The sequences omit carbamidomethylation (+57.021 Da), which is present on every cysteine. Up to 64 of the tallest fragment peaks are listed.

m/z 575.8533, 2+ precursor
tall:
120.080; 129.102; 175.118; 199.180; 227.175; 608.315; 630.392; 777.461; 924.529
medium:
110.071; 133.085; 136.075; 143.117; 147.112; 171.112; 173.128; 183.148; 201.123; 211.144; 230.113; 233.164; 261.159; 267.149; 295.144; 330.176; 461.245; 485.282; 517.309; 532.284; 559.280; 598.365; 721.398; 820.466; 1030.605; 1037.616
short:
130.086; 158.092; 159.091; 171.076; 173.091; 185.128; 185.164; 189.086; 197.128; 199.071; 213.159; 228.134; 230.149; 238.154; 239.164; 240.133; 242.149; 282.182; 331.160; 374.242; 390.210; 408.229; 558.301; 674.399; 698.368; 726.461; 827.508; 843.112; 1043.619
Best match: ILFFLQITR, probability 99%
Mods: none; Formula: C57H91N13O12; Monoisotopic mass: 1149.6910 Da; Precursor mass error: +0.9 ppm; Share of listed intensity explained: 39%; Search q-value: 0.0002; From protein: Mediator of RNA polymerase II transcription subunit 14 (MED14, Q9W0P8); Location: 1402-1410; Observed mass: 1149.692 Da; Stretches of unproven order: Q6-T8
Ions assigned: y1 at 175.118; y4 at 517.309; y5 at 630.392; y6 at 777.461; y7 at 924.529; y8 at 1037.616; b2 at 227.175; b3 at 374.242; y1-NH3 at 158.092; a2 at 199.180; internal-LFF at 408.229; imm F at 120.080
Likely also present: SLESPIAPIVIFATNR/3 at m/z 576.66, with b2 at 201.123; y3 at 390.210; y4 at 461.245; y5 at 608.315; b7 at 698.368; y6 at 721.398; y7 at 820.466; y9 at 1030.605

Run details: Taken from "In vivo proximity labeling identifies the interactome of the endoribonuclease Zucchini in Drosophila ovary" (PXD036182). Origin (species): Drosophila melanogaster. Experimental condition: material: ovary; genotype: transgenic Zucchini-TurboID; treatment: bait: Zucchini-TurboID; extract: streptavidin-enriched biotinylated peptides. Digested with trypsin. The measurements used Orbitrap Eclipse as the mass spectrometer and HCD for fragmentation.